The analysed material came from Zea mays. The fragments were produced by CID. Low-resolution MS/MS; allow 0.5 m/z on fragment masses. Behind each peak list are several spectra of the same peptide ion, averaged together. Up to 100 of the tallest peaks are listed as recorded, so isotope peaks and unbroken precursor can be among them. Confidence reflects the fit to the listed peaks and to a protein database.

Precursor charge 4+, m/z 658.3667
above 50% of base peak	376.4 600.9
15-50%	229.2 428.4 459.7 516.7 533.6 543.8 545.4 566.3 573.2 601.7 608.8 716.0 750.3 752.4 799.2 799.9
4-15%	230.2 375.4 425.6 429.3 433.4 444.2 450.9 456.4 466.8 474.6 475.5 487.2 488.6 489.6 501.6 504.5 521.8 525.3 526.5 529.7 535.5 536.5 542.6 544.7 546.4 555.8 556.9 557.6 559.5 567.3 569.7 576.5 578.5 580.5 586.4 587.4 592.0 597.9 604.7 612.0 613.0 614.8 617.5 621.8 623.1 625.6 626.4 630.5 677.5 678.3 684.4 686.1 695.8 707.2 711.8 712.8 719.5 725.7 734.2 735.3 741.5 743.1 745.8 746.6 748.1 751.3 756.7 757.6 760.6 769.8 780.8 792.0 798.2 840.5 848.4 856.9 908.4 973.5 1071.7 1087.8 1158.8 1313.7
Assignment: [TMT6plex]-MLAVLDTNILWVNPDC[Carbamidomethyl]GLK[TMT6plex] (0.99)
Molecular formula: C113[13C]8H198N26[15N]2O32S2 | Order not shown by the fragments: M1-A3, V4-L5, D6-T7, N8-I9, P14-G17
Marked peaks: 376.4: y1, 456.4: b2-H2O, 459.7: y6^2, 489.6: y2, 516.7: y7^2, 545.4: b3, 566.3: y8^2, 592.0: b9-H2O^2, 600.9: b9^2, 716.0: y10^2, 750.3: b11^2, 757.6: b5, 799.9: b12^2, 856.9: b13^2, 973.5: b7, 1071.7: b17^2, 1313.7: b10